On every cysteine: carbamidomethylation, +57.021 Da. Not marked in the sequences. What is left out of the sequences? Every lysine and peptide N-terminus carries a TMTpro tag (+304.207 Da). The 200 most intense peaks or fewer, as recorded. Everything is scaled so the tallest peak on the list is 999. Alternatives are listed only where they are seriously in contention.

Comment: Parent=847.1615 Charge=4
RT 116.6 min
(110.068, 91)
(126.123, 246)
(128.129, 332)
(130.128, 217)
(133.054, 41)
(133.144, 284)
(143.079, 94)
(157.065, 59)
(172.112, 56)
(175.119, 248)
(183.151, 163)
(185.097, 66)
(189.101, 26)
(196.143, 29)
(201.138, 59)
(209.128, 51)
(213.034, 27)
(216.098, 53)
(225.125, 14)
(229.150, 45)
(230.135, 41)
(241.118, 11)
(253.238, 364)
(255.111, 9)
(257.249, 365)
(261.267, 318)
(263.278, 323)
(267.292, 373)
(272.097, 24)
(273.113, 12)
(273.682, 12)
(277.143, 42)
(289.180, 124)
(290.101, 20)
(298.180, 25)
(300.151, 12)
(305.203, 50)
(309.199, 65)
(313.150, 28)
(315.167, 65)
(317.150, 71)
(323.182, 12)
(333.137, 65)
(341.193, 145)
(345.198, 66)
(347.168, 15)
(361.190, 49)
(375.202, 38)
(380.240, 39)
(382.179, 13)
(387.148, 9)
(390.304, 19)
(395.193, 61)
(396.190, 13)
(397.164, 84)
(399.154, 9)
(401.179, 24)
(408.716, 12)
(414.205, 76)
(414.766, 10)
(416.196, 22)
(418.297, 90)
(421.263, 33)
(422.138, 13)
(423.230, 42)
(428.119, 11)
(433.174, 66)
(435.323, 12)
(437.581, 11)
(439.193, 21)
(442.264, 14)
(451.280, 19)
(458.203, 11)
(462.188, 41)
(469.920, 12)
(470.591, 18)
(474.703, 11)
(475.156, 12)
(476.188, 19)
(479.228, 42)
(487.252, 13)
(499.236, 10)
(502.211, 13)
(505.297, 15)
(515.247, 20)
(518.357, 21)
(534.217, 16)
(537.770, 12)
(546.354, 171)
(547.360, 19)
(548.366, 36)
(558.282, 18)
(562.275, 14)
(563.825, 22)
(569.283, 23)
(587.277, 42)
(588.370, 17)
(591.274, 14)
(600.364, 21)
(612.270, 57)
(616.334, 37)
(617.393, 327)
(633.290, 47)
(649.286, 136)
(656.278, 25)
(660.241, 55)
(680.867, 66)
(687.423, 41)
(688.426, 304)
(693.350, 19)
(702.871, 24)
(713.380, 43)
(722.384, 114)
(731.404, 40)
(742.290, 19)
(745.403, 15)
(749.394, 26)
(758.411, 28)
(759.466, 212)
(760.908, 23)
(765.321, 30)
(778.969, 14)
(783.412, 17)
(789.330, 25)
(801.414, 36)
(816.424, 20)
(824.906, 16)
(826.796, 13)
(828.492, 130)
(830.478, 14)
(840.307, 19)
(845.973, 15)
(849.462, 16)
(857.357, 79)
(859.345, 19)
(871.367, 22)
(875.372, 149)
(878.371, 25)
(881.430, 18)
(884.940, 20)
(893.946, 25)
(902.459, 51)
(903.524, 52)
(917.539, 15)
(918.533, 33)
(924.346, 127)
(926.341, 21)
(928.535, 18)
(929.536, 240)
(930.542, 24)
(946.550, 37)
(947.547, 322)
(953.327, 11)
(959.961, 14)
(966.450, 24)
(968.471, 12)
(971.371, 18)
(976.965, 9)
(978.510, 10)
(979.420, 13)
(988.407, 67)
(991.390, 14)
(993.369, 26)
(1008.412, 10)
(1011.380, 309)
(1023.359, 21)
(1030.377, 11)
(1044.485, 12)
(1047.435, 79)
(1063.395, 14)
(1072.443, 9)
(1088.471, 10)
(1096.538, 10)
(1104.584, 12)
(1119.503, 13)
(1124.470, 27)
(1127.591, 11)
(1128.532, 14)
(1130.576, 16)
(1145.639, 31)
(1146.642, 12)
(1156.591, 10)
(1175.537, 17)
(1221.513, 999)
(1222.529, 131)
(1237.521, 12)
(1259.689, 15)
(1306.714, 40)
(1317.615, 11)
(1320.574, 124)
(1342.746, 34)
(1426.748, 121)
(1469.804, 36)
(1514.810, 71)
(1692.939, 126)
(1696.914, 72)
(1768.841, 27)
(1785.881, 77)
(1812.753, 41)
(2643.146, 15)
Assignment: IQAAASTPTNTTASSDMIVPISCDTNSGDR (strong, 90%)
Molecular formula: C131[13C]7H230N38[15N]2O54S2; Calculated monoisotopic mass: 3384.6098 Da; Precursor error: +2.1 ppm; Intensity explained: 43%; Cleavages seen: 16 of 29; Source protein: Glycogen synthase kinase-3 beta (I79_007433, G3HAI0); Precursor neutral mass: 3384.617 Da
Explained peaks: tag reporter 126.123; tag reporter 128.129; tag reporter 130.128; tag reporter 133.144; y1 175.119; internal TN 216.098; internal PTN 313.150; y3 347.168; a1 390.304; b1 418.297; internal PISC 458.203; internal PTNTT 515.247; a2 518.357; b2 546.354; b2 iso1 547.360; b3-NH3 600.364; b3 617.393; y6 649.286; b4 688.426; b5 759.466; b6-H2O 828.492; y16-NH3^2+ 875.372; y8 924.346; b7-H2O 929.536; b7-H2O iso1 930.542; b7 947.547; y9-H2O 993.369; y9 1011.380; y10 1124.470; b9 1145.639; b9 iso1 1146.642; y11 1221.513; b10 1259.689; y12 1320.574; b11-H2O 1342.746; b13-H2O 1514.810

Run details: Biological source: Cricetulus griseus. The sample: run type: fraction series; strain: CHO-K1 GS; material: cells; extract: tryptic peptides, high pH reversed-phase fraction; fraction: fraction 2. Peptides were produced with trypsin as the protease. Spectra from timsTOF Pro.